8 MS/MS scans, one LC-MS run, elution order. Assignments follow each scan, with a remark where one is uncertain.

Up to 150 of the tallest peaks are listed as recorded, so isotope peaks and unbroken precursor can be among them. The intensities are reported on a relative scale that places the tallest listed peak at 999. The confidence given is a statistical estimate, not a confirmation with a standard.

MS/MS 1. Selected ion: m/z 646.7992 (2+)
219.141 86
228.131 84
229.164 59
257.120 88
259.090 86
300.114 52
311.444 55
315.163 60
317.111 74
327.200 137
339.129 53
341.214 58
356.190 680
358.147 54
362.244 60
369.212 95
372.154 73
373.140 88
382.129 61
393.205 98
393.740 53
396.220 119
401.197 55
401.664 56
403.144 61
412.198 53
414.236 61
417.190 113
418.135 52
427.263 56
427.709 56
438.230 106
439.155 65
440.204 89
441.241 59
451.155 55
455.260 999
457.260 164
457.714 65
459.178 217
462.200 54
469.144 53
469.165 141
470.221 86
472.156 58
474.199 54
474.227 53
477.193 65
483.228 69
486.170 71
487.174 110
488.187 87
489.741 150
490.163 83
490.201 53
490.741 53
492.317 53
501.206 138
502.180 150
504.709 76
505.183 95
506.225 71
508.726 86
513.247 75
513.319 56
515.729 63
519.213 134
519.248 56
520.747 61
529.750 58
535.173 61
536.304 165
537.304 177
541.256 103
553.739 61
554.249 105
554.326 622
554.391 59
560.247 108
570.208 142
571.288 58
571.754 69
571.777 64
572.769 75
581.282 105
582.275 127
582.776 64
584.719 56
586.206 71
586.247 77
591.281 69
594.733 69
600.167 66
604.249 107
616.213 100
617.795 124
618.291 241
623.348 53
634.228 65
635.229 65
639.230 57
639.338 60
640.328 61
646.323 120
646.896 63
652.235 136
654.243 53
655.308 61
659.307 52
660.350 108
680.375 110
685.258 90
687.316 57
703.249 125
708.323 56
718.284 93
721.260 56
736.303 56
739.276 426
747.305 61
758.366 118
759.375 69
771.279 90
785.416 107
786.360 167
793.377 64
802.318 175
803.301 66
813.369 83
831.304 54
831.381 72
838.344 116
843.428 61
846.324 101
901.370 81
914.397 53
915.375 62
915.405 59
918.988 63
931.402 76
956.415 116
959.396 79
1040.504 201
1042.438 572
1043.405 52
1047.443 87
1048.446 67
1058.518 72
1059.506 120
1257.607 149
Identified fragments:
m/z 652.235: y7
m/z 739.276: y8
m/z 838.344: y9
m/z 228.131: b2
m/z 356.190: b3
m/z 455.260: b4
m/z 554.326: b5
m/z 785.416: b8
m/z 1058.518: b11
m/z 634.228: y7-H2O
m/z 721.260: y8-H2O
m/z 1047.443: y11-H2O
m/z 438.230: b4-NH3
m/z 537.304: b5-NH3
m/z 623.348: b6-H2O
m/z 680.375: b7-H2O
m/z 1040.504: b11-H2O
m/z 427.263: a4
m/z 327.200: int QVV
m/z 414.236: int QVVS
m/z 1048.446: y11-H2O M+1
Top candidate: NIQVVSGSDGTTD
Match confidence: 99%
Share of listed intensity explained: 28%; Bond coverage: 7 of 12

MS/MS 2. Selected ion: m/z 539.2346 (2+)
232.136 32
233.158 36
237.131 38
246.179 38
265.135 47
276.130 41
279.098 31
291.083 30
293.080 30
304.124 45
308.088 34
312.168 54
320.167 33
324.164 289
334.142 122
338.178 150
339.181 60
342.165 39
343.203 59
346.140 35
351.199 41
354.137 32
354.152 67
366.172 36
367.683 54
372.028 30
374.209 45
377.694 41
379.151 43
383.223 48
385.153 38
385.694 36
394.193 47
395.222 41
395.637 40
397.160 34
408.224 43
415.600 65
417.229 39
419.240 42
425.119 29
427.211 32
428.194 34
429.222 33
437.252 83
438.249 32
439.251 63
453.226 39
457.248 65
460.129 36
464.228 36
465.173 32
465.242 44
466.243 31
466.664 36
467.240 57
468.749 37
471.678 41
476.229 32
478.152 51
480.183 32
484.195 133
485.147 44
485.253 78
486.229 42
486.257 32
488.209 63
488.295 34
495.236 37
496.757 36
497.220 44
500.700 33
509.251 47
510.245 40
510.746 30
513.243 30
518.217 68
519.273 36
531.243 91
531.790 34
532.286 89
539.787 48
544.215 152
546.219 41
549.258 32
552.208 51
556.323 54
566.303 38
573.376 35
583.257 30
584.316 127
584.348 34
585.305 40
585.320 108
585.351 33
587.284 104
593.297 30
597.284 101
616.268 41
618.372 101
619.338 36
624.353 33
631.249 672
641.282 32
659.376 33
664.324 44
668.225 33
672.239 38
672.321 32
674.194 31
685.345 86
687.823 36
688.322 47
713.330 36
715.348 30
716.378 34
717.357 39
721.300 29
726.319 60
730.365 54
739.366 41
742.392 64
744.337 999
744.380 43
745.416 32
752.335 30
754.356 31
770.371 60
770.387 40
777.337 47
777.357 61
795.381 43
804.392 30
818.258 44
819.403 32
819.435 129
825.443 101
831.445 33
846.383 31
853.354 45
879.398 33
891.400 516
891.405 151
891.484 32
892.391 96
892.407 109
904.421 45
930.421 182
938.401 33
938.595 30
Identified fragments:
m/z 308.088: y2
m/z 544.215: y4
m/z 631.249: y5
m/z 744.337: y6
m/z 891.405: y7
m/z 334.142: b3
m/z 770.387: b7
m/z 385.694: b7^2+
m/z 930.421: b8
m/z 726.319: y6-H2O
m/z 429.222: b4-H2O
m/z 742.392: a7
m/z 437.252: int ISHV
m/z 484.195: int SHVC(+57.02)
m/z 485.253: int FISH
m/z 486.257: int FISH M+1
m/z 892.407: y7 M+1
Top candidate: DAFISHVC(+57.02)E
Match confidence: 99%
Share of listed intensity explained: 30%; Bond coverage: 6 of 8

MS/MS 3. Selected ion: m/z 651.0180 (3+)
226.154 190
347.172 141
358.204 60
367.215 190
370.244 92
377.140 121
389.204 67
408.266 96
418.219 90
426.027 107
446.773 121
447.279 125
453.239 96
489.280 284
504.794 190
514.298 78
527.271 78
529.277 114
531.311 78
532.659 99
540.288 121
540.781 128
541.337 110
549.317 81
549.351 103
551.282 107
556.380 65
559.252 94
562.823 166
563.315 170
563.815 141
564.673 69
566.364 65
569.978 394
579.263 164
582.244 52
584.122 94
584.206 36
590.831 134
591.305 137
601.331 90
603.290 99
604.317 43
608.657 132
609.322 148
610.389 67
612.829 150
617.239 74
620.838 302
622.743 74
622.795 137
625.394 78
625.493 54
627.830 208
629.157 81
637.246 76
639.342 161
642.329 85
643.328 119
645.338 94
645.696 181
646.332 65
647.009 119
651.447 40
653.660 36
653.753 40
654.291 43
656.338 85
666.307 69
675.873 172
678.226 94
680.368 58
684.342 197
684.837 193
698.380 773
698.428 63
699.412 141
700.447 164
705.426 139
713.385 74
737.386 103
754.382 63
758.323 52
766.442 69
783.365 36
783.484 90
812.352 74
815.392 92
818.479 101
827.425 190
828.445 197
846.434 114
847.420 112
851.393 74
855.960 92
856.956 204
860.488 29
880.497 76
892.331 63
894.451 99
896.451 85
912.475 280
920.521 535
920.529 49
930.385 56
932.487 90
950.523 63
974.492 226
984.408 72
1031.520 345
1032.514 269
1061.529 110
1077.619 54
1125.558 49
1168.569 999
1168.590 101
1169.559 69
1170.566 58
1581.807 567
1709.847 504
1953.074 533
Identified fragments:
m/z 514.298: y4
m/z 601.331: y5
m/z 698.380: y6
m/z 827.425: y7
m/z 974.492: y8
m/z 1031.520: y9
m/z 1168.569: y10
m/z 684.342: y13^2+
m/z 1581.807: y15
m/z 1709.847: y16
m/z 370.244: b3
m/z 783.484: b8
m/z 920.521: b9
m/z 489.280: b10^2+
m/z 562.823: b11^2+
m/z 675.873: b13^2+
m/z 680.368: y6-H2O
m/z 846.434: y16-H2O^2+
m/z 566.364: b5-H2O
m/z 766.442: b8-NH3
m/z 645.338: prec-NH3^3+
m/z 684.837: y13^2+ M+1
Top candidate: KIQTLGAAHGFEPSIRPE
Match confidence: 99%
Share of listed intensity explained: 35%; Bond coverage: 10 of 17

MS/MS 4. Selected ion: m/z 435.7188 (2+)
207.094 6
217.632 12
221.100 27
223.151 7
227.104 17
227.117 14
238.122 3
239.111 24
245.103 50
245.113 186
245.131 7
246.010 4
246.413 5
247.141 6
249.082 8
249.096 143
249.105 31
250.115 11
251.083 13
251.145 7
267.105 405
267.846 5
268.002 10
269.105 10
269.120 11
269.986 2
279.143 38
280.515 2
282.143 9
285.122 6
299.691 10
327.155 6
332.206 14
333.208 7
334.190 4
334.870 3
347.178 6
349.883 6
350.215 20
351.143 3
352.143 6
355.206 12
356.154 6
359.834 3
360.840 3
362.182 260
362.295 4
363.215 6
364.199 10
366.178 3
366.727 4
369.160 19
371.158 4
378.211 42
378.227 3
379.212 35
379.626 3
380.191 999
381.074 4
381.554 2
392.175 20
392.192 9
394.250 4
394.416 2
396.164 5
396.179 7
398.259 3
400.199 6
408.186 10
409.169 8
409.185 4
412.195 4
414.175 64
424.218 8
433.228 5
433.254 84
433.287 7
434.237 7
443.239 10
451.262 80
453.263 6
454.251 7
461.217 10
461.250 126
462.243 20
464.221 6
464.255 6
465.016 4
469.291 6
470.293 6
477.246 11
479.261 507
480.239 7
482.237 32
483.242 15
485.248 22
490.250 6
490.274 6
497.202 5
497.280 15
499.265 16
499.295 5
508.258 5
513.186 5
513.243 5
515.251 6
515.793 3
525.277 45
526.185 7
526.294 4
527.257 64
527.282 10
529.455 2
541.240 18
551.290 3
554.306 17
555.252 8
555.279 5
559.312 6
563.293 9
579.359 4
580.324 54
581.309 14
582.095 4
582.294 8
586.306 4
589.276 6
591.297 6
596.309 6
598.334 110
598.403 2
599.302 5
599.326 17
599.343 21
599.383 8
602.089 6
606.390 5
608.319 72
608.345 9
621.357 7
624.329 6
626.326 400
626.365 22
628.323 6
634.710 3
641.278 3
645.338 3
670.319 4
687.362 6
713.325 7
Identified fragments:
m/z 245.113: y2
m/z 392.175: y3
m/z 267.105: b2
m/z 380.191: b3
m/z 479.261: b4
m/z 626.326: b5
m/z 227.104: y2-H2O
m/z 249.096: b2-H2O
m/z 362.182: b3-H2O
m/z 461.250: b4-H2O
m/z 608.319: b5-H2O
m/z 239.111: a2
m/z 451.262: a4
m/z 598.334: a5
m/z 247.141: int VF
m/z 350.215: int HLV
Top candidate: EHLVFPE
Match confidence: 90%
Share of listed intensity explained: 70%; Bond coverage: 4 of 6

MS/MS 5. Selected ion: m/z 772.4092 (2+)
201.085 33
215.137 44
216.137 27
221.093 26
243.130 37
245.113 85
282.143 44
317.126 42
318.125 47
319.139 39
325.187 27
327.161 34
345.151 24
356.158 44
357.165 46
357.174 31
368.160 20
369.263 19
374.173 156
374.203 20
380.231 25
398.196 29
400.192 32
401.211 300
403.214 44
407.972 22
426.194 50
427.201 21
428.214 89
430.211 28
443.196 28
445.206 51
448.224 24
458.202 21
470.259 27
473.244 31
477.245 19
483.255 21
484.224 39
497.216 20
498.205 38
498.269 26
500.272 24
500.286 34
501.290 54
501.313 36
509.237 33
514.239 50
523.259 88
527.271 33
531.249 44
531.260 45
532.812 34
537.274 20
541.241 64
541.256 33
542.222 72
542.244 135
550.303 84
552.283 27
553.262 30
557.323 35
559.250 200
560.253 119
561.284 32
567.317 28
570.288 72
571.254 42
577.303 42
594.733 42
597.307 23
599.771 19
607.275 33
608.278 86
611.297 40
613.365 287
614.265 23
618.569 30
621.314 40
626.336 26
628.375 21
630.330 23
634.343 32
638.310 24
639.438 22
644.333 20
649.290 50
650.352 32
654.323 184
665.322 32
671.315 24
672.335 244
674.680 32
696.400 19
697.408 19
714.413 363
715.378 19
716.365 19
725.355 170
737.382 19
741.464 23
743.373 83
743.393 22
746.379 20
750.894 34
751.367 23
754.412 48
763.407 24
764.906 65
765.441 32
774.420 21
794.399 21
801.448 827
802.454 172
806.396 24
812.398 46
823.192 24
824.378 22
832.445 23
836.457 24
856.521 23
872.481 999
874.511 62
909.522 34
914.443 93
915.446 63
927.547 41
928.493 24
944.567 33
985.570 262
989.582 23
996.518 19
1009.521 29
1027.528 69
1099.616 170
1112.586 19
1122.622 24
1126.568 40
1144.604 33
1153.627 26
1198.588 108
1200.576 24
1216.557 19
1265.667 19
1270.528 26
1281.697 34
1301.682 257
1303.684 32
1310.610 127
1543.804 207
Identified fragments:
m/z 245.113: y2
m/z 401.211: y3
m/z 500.286: y4
m/z 613.365: y5
m/z 714.413: y6
m/z 801.448: y7
m/z 872.481: y8
m/z 985.570: y9
m/z 1099.616: y10
m/z 550.303: y10^2+
m/z 1301.682: y12
m/z 243.130: b2
m/z 374.173: b3
m/z 445.206: b4
m/z 559.250: b5
m/z 672.335: b6
m/z 743.373: b7
m/z 650.352: b12^2+
m/z 483.255: y4-NH3
m/z 696.400: y6-H2O
m/z 1153.627: y11-NH3
m/z 577.303: y11-NH3^2+
m/z 356.158: b3-H2O
m/z 541.241: b5-H2O
m/z 542.222: b5-NH3
m/z 654.323: b6-H2O
m/z 725.355: b7-H2O
m/z 812.398: b8-H2O
m/z 914.443: b9-NH3
m/z 1027.528: b10-NH3
m/z 1126.568: b11-NH3
m/z 1281.697: b12-H2O
m/z 215.137: a2
m/z 531.260: a5
m/z 715.378: a7
m/z 763.407: prec-H2O^2+
m/z 1543.804: prec
m/z 317.126: int MAN
m/z 430.211: int IMAN
m/z 560.253: b5 M+1
m/z 802.454: y7 M+1
m/z 915.446: b9-NH3 M+1
Top candidate: EIMANLASTIVRPE
Match confidence: 99%
Share of listed intensity explained: 62%; Bond coverage: 11 of 13

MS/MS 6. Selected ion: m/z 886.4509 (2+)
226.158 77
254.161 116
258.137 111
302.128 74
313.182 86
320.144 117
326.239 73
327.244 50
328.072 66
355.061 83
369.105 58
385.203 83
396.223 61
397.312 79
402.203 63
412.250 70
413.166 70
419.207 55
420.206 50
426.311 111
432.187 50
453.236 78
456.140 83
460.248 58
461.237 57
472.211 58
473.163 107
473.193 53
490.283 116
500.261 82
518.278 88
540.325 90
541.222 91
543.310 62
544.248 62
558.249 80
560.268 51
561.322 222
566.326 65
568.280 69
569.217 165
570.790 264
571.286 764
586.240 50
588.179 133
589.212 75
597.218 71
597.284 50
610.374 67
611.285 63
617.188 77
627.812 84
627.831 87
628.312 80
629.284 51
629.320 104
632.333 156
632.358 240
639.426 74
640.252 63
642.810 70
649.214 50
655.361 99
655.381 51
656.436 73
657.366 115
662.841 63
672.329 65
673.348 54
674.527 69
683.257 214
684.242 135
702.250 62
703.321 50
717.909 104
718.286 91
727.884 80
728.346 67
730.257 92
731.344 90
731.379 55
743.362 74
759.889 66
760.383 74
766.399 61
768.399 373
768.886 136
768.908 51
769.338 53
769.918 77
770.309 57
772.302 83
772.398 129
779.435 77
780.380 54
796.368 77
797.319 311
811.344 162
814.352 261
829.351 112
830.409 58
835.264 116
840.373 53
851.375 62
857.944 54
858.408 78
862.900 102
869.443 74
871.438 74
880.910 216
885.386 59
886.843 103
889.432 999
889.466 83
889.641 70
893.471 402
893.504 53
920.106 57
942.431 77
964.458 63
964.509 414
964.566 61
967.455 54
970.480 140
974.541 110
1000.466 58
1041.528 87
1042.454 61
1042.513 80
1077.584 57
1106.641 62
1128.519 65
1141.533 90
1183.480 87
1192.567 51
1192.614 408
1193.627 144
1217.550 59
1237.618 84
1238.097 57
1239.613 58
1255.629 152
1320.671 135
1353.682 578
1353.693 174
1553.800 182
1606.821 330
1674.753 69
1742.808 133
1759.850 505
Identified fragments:
m/z 320.144: y3
m/z 419.207: y4
m/z 518.278: y5
m/z 632.333: y6
m/z 731.379: y7
m/z 326.239: b3
m/z 655.361: b6
m/z 970.480: b9
m/z 1041.528: b10
m/z 1353.693: b13
m/z 1553.800: b15
m/z 302.128: y3-H2O
m/z 500.261: y5-H2O
m/z 1237.618: b12-NH3
m/z 1606.821: b16-H2O
Top candidate: IVLVDDDAEAVNVVTAE
Match confidence: 90%
Share of listed intensity explained: 10%; Bond coverage: 9 of 16

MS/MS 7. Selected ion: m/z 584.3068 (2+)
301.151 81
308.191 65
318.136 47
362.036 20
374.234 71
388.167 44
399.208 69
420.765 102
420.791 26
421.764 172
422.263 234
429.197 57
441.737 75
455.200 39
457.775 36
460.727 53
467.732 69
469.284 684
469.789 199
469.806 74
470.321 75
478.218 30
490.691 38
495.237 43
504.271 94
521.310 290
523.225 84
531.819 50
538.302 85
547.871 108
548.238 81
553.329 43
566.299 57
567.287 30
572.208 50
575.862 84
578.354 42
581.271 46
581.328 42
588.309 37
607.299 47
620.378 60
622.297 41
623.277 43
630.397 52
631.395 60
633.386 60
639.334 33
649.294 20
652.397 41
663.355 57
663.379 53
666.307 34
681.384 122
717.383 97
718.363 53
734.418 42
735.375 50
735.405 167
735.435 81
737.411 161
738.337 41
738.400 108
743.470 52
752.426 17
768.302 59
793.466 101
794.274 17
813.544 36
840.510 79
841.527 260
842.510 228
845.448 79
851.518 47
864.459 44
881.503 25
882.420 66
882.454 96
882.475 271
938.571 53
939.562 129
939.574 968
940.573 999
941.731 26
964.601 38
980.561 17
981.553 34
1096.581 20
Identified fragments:
m/z 521.310: y4
m/z 620.378: y5
m/z 735.405: y6
m/z 882.475: y7
m/z 441.737: y7^2+
m/z 981.553: y8
m/z 1096.581: y9
m/z 548.238: b5
Top candidate: ADVFN(+0.98)VFNLK
Match confidence: 90%
Share of listed intensity explained: 11%; Bond coverage: 6 of 9

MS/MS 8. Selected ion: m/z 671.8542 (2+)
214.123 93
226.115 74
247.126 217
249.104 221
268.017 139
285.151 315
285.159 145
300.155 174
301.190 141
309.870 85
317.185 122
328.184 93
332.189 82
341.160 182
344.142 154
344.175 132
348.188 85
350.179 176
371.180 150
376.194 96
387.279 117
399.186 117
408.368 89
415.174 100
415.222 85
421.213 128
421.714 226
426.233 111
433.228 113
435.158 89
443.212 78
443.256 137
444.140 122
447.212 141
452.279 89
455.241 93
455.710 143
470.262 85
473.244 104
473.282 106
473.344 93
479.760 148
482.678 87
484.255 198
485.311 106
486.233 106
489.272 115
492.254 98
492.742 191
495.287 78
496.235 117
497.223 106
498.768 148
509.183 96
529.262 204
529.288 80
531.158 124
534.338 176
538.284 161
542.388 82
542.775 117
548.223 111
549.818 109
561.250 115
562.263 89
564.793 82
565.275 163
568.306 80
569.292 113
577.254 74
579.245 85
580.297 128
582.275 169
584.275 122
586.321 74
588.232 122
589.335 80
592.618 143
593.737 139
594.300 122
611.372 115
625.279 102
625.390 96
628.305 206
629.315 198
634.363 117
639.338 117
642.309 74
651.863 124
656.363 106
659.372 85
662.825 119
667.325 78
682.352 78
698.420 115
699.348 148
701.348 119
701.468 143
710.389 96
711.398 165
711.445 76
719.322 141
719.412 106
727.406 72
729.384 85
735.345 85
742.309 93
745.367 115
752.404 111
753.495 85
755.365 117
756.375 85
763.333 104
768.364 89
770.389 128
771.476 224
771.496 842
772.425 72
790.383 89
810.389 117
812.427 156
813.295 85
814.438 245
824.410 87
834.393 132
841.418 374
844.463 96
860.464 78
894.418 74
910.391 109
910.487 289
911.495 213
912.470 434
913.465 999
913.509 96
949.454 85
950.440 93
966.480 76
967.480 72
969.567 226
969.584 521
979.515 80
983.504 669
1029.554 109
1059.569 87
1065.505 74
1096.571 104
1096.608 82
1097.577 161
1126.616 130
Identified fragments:
m/z 247.126: y2
m/z 214.123: b3
m/z 285.159: b4
m/z 710.389: b9
m/z 841.418: b10
m/z 912.470: b11
m/z 983.504: b12
m/z 1096.571: b13
Top candidate: AAAAPASAVMAALVE
Match confidence: 70%

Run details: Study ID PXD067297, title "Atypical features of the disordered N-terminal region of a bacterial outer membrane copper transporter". The biological source of the sample is Caulobacter vibrioides NA1000. Sample details: strain: NA1000; medium: PYE. Digestion enzyme: trypsin. MS/MS acquired on timsTOF Pro.